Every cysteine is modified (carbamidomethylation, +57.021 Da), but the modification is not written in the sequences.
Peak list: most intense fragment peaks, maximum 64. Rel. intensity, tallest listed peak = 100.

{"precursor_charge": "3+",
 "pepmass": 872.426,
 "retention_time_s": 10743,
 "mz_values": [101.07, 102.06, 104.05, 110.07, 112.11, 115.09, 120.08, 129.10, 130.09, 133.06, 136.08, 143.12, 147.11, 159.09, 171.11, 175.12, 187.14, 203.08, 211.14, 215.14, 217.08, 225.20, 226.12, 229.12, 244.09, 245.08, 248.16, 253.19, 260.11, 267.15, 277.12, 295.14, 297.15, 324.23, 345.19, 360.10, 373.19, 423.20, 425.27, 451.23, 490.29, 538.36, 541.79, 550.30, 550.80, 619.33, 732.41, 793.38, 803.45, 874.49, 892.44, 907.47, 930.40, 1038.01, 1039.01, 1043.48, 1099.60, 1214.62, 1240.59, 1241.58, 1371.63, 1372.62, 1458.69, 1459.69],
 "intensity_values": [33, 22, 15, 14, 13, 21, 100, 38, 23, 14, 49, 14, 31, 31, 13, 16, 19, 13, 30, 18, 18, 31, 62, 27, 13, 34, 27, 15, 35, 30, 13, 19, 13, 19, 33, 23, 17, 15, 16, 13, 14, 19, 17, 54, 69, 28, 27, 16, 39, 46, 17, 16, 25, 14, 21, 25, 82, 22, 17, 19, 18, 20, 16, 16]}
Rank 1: FFQSFSDALIDEDPQAALEELTK with an M+1 precursor
Probability: 90%
Modifications: none; Elemental formula: C118H176N26O41; Monoisotopic mass: 2613.2486 Da; Share of listed intensity explained: 52%; Bonds covered: 14 of 22; Taxon: Homo sapiens; Order not fixed by the main ion series: S4-A8, D11-E12, P14-Q15, E20-L21
Assigned peaks: 147.11 (y1), 248.16 (y2), 490.29 (y4), 619.33 (y5), 732.41 (y6), 803.45 (y7), 874.49 (y8), 1099.60 (y10), 550.30 (y10²⁺), 1214.62 (y11), 1458.69 (y13), 295.14 (b2), 423.20 (b3), 930.40 (b8), 1043.48 (b9), 129.10 (y1-H2O), 130.09 (y1-NH3), 541.79 (y10-NH3²⁺), 267.15 (a2), 297.15 (int. PQA), 360.10 (int. DED), 101.07 (imm Q), 102.06 (imm E), 120.08 (imm F), 550.80 (y10²⁺ 13C), 1459.69 (y13 13C)

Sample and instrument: This one is from Homo sapiens. Experimental condition: method: strong cation exchange fractionation; extract: strong cation exchange peptide fraction; fraction: SCX fraction 4. The proteins had been digested by trypsin. MS/MS fragmentation: HCD.